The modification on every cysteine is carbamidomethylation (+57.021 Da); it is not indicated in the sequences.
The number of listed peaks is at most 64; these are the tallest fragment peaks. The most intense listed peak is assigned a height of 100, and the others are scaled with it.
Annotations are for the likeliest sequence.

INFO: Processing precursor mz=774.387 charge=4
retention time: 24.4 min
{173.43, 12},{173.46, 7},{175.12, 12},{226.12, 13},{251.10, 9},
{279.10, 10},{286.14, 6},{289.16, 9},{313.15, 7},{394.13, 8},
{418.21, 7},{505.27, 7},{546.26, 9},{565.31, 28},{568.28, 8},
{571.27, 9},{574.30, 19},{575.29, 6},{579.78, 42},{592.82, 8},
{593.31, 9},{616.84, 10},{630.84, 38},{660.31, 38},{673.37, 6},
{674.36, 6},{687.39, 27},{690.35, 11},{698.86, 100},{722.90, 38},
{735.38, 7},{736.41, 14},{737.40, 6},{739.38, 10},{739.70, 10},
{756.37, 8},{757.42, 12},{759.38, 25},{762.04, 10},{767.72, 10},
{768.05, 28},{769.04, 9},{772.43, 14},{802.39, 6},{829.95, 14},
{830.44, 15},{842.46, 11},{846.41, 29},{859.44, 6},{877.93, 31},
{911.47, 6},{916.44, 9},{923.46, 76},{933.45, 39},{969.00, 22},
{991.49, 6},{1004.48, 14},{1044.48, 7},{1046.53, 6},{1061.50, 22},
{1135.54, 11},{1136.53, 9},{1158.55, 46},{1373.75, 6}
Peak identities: 175.12 = y1 | 289.16 = y2 | 418.21 = y3 | 546.26 = y4 | 660.31 = y5 | 759.38 = y6 | 846.41 = y7 | 933.45 = y8 | 1004.48 = y9 | 1061.50 = y10 | 1158.55 = y11 | 579.78 = y11^2+ | 736.41 = b6 | 574.30 = b10^2+ | 630.84 = b11^2+ | 1373.75 = b12 | 687.39 = b12^2+ | 722.90 = b13^2+ | 772.43 = b14^2+ | 829.95 = b15^2+ | 911.47 = b16^2+ | 969.00 = b17^2+ | 1044.48 = y10-NH3 | 571.27 = y11-NH3^2+ | 226.12 = internal PGA | 251.10 = internal DY-CO | 279.10 = internal DY | 286.14 = internal AVD | 394.13 = internal DYD
Best hit: KIKDNHPEANIIAVDYDPGASSVNQENR, 99%
Matched intensity: 52%
Backbone bonds with an ion: 19 of 27
Protein: 2-hydroxyglutaryl-CoA dehydratase (HMPREF0397_0892, D5RCF7)
Location: 362-389
Precursor neutral mass: 3093.519 Da

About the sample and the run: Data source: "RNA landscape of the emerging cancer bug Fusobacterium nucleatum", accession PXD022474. Organism of origin: Fusobacterium nucleatum subsp. nucleatum ATCC 23726. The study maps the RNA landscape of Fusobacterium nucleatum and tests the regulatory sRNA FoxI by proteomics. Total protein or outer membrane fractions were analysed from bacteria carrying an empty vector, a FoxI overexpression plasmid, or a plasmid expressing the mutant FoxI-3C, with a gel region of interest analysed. Sample conditions: strain: ATCC 23726. The peptides result from digestion with trypsin. Mass spectrometer: Orbitrap Fusion. Fragmentation method: HCD.